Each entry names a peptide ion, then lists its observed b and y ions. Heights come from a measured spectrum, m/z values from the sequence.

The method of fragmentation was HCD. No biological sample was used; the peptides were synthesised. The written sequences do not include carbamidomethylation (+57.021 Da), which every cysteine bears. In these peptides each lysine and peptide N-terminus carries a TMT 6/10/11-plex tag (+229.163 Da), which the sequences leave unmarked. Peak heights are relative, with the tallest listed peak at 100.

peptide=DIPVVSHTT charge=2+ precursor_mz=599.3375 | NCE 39
- 120.066; 3 = y1
- 221.113; 5 = y2
- 345.197; 74 = b1
- 358.172; 7 = y3
- 445.204; 3 = y4
- 458.281; 100 = b2
- 489.285; 3 = b7++
- 539.808; 7 = b8++
- 555.334; 21 = b3
- 654.402; 62 = b4
- 753.471; 27 = b5
- 840.503; 24 = b6

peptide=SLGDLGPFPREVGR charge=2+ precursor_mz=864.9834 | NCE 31
- 175.119; 11 = y1
- 232.140; 2 = y2
- 317.202; 7 = b1
- 331.209; 18 = y3
- 430.286; 7 = b2
- 460.251; 4 = y4
- 487.308; 4 = b3
- 564.320; 55 = y10++
- 602.335; 100 = b4
- 621.833; 2 = y11++
- 635.361; 2 = b10++
- 650.344; 2 = y12++
- 706.886; 3 = y13++
- 713.405; 4 = y6
- 715.419; 7 = b5
- 749.417; 2 = b12++
- 772.440; 7 = b6
- 777.927; 9 = b13++
- 869.493; 1 = b7
- 957.526; 4 = y8
- 1014.548; 6 = y9
- 1016.561; 8 = b8
- 1127.632; 55 = y10
- 1242.659; 3 = y11
- 1269.715; 2 = b10
- 1299.680; 2 = y12
- 1398.758; 7 = b11
- 1554.848; 7 = b13

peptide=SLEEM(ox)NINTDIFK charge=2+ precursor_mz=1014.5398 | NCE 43
- 317.202; 100 = b1
- 376.276; 84 = y1
- 430.286; 56 = b2
- 523.344; 63 = y2
- 559.329; 87 = b3
- 636.428; 47 = y3
- 688.371; 65 = b4
- 751.455; 15 = y4
- 835.407; 4 = b5
- 852.503; 9 = y5
- 966.546; 10 = y6
- 1079.630; 2 = y7
- 1193.673; 3 = y8

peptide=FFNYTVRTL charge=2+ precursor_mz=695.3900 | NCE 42
- 132.102; 9 = y1
- 233.150; 24 = y2
- 377.239; 86 = b1
- 389.251; 15 = y3
- 488.319; 13 = y4
- 524.307; 41 = b2
- 579.319; 11 = b7++
- 589.367; 9 = y5
- 629.843; 3 = b8++
- 638.350; 100 = b3
- 752.430; 8 = y6
- 801.413; 37 = b4
- 866.473; 12 = y7
- 902.461; 25 = b5
- 1001.529; 9 = b6
- 1013.541; 15 = y8

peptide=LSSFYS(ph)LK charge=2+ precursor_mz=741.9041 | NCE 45
- 343.254; 100 = b1
- 376.276; 99 = y1
- 430.286; 51 = b2
- 489.360; 26 = y2
- 517.318; 67 = b3
- 664.387; 38 = b4
- 827.450; 15 = b5

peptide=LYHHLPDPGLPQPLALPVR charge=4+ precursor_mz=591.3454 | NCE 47
- 175.119; 29 = y1
- 274.187; 2 = y2
- 322.192; 3 = b3++
- 343.254; 25 = b1
- 371.240; 25 = y3
- 383.253; 2 = y7++
- 390.721; 59 = b4++
- 447.263; 24 = b5++
- 484.324; 14 = y4
- 495.790; 1 = b6++
- 506.318; 44 = b2
- 553.303; 21 = b7++
- 555.361; 36 = y5
- 630.340; 10 = b9++
- 643.377; 100 = b3
- 668.445; 17 = y6
- 686.882; 3 = b10++
- 765.498; 65 = y7
- 780.435; 45 = b4
- 893.519; 25 = b5
- 990.609; 2 = y9
- 1105.599; 4 = b7

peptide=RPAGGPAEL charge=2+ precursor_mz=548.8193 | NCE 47
- 132.102; 26 = y1
- 261.145; 2 = y2
- 306.195; 10 = b4++
- 334.706; 56 = b5++
- 383.232; 100 = b6++
- 386.271; 29 = b1
- 418.751; 25 = b7++
- 429.234; 6 = y4
- 483.272; 9 = b8++
- 486.256; 1 = y5
- 543.277; 1 = y6
- 554.361; 3 = b3
- 611.383; 9 = b4
- 668.404; 45 = b5
- 711.367; 5 = y8
- 765.457; 7 = b6
- 836.494; 8 = b7
- 965.537; 2 = b8

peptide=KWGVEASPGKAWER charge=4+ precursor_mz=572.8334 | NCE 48
- 175.119; 100 = y1
- 294.218; 23 = b1++
- 304.162; 9 = y2
- 387.257; 11 = b2++
- 415.768; 43 = b3++
- 465.302; 21 = b4++
- 488.282; 2 = y6++
- 490.241; 7 = y3
- 529.824; 46 = b5++
- 536.809; 8 = y7++
- 561.278; 11 = y4
- 565.342; 16 = b6++
- 576.685; 5 = b10+++
- 580.325; 4 = y8++
- 587.428; 13 = b1
- 600.364; 6 = b11+++
- 608.858; 8 = b7++
- 615.843; 5 = y9++
- 680.365; 2 = y10++
- 685.895; 2 = b9++
- 758.409; 2 = y12++
- 830.529; 4 = b3
- 929.597; 2 = b4
- 975.557; 2 = y6
- 1058.640; 5 = b5
- 1072.610; 8 = y7
- 1159.642; 2 = y8
- 1216.709; 3 = b7
- 1230.679; 5 = y9
- 1359.722; 4 = y10

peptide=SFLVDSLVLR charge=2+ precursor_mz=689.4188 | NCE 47
- 175.119; 100 = y1
- 288.203; 15 = y2
- 317.202; 44 = b1
- 387.271; 5 = y3
- 464.271; 40 = b2
- 577.355; 41 = b3
- 587.388; 44 = y5
- 676.423; 11 = b4
- 702.414; 3 = y6
- 791.450; 32 = b5
- 801.483; 2 = y7
- 878.482; 16 = b6
- 914.567; 2 = y8
- 991.566; 2 = b7
- 1061.635; 2 = y9
- 1203.719; 1 = b9

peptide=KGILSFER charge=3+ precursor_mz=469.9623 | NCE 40
- 175.119; 100 = y1
- 226.119; 5 = y3++
- 294.218; 8 = b1++
- 304.162; 6 = y2
- 322.728; 24 = b2++
- 379.270; 50 = b3++
- 435.812; 50 = b4++
- 451.230; 7 = y3
- 479.328; 70 = b5++
- 538.262; 18 = y4
- 552.863; 9 = b6++
- 587.428; 2 = b1
- 617.384; 15 = b7++
- 644.450; 4 = b2
- 651.346; 20 = y5
- 757.534; 4 = b3
- 764.430; 5 = y6
- 821.452; 27 = y7
- 870.618; 3 = b4
- 957.650; 3 = b5